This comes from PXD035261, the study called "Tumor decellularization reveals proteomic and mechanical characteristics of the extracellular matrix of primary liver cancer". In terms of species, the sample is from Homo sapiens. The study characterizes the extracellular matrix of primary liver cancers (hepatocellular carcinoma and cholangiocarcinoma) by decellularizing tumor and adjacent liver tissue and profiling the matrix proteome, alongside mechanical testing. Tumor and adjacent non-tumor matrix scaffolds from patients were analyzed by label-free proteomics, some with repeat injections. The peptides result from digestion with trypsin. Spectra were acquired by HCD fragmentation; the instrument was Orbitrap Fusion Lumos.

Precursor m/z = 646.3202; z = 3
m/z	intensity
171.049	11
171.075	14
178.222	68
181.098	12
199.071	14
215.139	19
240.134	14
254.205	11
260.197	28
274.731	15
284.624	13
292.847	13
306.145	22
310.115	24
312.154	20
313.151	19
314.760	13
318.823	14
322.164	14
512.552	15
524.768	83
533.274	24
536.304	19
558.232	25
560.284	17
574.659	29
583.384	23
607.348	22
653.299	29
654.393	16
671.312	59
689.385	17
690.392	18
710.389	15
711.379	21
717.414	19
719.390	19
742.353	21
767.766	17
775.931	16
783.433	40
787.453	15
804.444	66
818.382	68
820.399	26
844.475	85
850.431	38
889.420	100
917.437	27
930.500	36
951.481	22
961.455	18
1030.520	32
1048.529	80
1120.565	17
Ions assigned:
889.420	b8
524.768	y9^2
1048.529	y9
818.382	b7
671.312	b6
850.431	y7
1030.520	y9-18
653.299	b6-18
260.197	y2
558.232	b5
310.115	b3
951.481	y8
607.348	y5
536.304	y4
313.151	internal PTN
215.139	internal TL
560.284	y10^2
ID: DGHFTLFAPTNEAFEKL
Confidence: secure
Other contenders: -
Theoretical neutral mass: 1935.9367 Da; Precursor mass error: +1.1 ppm; Explained intensity: 44%; Backbone bonds with an ion: 10 of 16; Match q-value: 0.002; Species: Homo sapiens; Peptide ends: one end was not made by the enzyme